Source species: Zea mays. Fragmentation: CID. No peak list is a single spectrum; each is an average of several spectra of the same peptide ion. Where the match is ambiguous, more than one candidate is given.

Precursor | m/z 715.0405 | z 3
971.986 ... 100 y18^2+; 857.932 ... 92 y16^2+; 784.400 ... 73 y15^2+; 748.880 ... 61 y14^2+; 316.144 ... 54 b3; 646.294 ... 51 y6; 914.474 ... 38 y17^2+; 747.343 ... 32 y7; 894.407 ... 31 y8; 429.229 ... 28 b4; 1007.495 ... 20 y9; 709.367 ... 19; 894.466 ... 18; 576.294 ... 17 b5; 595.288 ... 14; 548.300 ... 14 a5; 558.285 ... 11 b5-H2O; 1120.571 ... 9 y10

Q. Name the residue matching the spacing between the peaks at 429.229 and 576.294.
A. The observed gap, 147.065, agrees with the residue mass of phenylalanine (F), 147.068.

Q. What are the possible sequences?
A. SLDLFAPAHALLFTPDAESK
Conf.: 0.99

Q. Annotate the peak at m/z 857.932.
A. m/z 857.932 is identified as y16^2+, representing the last 16 residues (FAPAHALLFTPDAESK), charge 2+.

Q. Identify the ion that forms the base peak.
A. mz=971.986; ion=y18^2+; description=the last 18 residues (DLFAPAHALLFTPDAESK), charge 2+